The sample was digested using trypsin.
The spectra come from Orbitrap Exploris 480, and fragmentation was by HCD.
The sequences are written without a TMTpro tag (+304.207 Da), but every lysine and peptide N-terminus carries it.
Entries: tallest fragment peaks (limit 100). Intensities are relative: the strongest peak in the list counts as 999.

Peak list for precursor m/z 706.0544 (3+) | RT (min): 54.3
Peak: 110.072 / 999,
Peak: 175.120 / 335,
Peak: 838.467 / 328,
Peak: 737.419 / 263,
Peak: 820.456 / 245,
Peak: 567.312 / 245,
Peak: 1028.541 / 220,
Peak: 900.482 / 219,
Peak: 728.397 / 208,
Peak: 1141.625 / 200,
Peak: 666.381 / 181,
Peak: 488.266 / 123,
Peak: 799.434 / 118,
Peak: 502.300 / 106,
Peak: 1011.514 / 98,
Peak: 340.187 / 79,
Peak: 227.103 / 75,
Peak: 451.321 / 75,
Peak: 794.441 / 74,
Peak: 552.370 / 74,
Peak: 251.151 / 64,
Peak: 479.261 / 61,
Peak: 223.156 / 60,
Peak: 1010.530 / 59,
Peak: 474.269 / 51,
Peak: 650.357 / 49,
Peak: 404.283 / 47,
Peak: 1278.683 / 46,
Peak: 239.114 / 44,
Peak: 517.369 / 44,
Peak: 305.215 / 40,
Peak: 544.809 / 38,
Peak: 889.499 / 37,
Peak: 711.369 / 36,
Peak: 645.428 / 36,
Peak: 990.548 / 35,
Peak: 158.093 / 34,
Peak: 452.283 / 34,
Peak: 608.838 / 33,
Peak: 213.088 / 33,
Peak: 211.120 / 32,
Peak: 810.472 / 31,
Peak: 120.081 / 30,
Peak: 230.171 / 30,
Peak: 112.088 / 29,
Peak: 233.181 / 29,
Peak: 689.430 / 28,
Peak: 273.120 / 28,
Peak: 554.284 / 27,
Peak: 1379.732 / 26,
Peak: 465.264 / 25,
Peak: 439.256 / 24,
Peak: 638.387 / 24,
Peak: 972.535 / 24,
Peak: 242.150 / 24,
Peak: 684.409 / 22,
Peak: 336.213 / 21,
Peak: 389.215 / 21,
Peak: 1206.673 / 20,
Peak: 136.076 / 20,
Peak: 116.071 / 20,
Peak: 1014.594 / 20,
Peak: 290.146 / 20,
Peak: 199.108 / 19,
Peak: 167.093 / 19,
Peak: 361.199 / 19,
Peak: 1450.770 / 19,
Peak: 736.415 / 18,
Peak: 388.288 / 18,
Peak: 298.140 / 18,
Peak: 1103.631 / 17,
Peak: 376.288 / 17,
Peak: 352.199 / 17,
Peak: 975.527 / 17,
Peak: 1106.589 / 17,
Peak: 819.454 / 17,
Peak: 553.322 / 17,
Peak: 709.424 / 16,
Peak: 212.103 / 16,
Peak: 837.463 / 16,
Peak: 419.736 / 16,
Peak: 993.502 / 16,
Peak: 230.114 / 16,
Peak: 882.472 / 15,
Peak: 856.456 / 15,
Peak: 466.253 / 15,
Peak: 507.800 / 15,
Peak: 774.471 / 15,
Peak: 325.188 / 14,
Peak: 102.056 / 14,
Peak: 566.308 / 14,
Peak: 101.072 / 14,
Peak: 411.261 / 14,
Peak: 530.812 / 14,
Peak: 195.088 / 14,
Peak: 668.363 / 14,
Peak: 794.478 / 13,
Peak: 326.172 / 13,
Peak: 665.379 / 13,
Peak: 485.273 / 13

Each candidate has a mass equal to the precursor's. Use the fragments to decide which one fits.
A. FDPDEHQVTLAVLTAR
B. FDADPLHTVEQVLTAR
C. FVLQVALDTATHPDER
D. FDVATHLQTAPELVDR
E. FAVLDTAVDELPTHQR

Result: D, FDVATHLQTAPELVDR. The b and y ion matches total 3 for A, 3 for B, 2 for C, 21 for D and 2 for E.

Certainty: 99%
Annotated peaks:
imm Q: 101.072
imm E: 102.056
imm H: 110.072
imm R-NH3: 112.088
imm F: 120.081
y1-NH3: 158.093
y1: 175.120
PE-CO internal: 199.108
TH-CO internal: 211.120
QT-H2O internal: 212.103
HL-CO internal: 223.156
PE internal: 227.103
QT internal: 230.114
TH internal: 239.114
LQ internal: 242.150
HL internal: 251.151
y2-NH3: 273.120
y2: 290.146
APE internal: 298.140
cleaved tag: 305.215
PEL internal: 340.187
THL internal: 352.199
y3: 389.215
PELV internal: 439.256
b1: 452.283
b6-H2O++: 479.261
y4-NH3: 485.273
b6++: 488.266
y4: 502.300
b7++: 544.809
PELVD internal: 554.284
b2: 567.312
b8++: 608.838
a3: 638.387
b9-H2O++: 650.357
b3: 666.381
a4: 709.424
y6-NH3: 711.369
y6: 728.397
b4: 737.419
y7: 799.434
a5: 810.472
b5-H2O: 820.456
b5: 838.467
y8-H2O: 882.472
y8: 900.482
b6: 975.527
y9-H2O: 1010.530
y9-NH3: 1011.514
y9: 1028.541
y10: 1141.625
y11: 1278.683
y12: 1379.732
y13: 1450.770
Probably mixed in: VLQEDTLPDLHTK/3 at m/z 706.41, with y1 451.321, b2 517.369, y2 552.370, b3 645.428, y3 689.430, b4 774.471, b5 889.499, b6 990.548, y6 1014.594, b7 1103.631